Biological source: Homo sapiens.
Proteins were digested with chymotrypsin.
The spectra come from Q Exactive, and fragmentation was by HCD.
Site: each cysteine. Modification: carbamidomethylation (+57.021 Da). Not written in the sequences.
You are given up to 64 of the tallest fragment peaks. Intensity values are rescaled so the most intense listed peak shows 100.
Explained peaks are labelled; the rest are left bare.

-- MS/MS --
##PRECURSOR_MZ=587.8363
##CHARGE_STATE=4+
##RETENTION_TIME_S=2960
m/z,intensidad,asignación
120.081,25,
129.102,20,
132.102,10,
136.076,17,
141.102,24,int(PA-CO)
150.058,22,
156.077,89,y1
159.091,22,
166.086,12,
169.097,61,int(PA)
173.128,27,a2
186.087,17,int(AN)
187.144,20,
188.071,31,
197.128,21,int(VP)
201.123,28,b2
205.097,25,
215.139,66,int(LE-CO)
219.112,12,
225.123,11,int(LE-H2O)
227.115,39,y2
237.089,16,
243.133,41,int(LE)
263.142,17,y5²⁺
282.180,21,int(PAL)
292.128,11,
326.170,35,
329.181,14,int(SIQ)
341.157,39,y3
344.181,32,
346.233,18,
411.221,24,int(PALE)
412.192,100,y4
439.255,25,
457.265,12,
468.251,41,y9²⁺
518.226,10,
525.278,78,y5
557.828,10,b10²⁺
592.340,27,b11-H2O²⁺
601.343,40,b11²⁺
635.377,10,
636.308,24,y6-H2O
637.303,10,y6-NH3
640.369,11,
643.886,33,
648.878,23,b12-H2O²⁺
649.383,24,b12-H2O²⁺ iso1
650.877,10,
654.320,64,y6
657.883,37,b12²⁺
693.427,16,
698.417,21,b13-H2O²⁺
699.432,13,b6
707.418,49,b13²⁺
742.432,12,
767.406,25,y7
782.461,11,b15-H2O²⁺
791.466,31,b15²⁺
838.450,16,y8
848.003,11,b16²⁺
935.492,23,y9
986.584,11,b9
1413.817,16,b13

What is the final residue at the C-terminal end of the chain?
Residue: histidine (H).

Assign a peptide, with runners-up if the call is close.
LSEKKISSIQSIVPALEIANAH, 99%

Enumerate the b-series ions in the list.
b2, b6, b9, b10, b11, b12, b13, b15 and b16.

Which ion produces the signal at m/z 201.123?
Ion: b2. m/z: 201.123. Corresponds to the first 2 residues (LS), charge 1+.

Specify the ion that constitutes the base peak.
The ion at m/z 412.192 is y4, corresponding to the last 4 residues (ANAH), charge 1+.